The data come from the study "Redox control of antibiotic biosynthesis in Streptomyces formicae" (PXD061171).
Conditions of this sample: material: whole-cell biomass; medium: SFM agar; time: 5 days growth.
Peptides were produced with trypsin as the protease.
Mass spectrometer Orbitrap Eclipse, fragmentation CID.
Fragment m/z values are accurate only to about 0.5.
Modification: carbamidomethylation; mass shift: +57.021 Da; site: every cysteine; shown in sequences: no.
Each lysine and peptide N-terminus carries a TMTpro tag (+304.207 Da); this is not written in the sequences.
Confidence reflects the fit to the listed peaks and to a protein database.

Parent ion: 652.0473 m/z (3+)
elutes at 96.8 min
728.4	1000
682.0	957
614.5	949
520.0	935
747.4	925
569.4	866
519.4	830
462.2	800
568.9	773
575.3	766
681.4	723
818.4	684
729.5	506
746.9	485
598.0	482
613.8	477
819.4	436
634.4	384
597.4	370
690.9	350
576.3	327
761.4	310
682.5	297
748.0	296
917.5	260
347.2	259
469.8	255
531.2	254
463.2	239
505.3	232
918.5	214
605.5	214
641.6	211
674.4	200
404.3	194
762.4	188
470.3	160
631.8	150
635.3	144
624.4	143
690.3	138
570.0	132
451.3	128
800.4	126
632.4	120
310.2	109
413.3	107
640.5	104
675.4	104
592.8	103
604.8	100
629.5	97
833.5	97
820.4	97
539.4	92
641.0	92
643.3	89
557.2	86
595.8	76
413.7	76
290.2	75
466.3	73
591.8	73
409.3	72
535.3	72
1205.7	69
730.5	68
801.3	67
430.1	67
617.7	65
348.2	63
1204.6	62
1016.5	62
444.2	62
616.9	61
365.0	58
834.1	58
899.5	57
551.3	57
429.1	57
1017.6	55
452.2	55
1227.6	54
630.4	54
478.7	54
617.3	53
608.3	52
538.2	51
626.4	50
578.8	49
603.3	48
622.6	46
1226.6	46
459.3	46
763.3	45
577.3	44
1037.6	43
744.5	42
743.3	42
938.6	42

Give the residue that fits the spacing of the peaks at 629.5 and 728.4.
Spacing 98.9 -> valine (V), residue mass 99.1.

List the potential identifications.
{"VPAGVPLVVGSVLDGDR": 0.99}

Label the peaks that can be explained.
y2 290.2 | y3 347.2 | b1 404.3 | b6++ 413.3 | y4-H2O 444.2 | y9++ 459.3 | y4 462.2 | y4 13C 463.2 | b7++ 469.8 | b8++ 519.4 | y5-H2O 557.2 | b9++ 568.9 | y5 575.3 | y5 13C 576.3 | b10++ 597.4 | y12-H2O++ 604.8 | y12++ 613.8 | b4 629.5 | b11++ 641.0 | y6 674.4 | y6 13C 675.4 | b12-H2O++ 681.4 | b12++ 690.9 | b5 728.4 | b5 13C 729.5 | y7-H2O 743.3 | b13++ 747.4 | y7 761.4 | y7 13C 762.4 | y8-H2O 800.4 | y8-H2O 13C 801.3 | y8 818.4 | y8 13C 819.4 | y9-H2O 899.5 | y9 917.5 | b7 938.6 | y10 1016.5 | b8 1037.6 | y12 1226.6

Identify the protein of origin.
UDP-glucose 4-epimerase (KY5_3152, A0A291Q8P1), residues 41 to 57.

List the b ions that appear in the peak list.
b1, b4, b5, b6, b7, b8, b9, b10, b11, b12 and b13.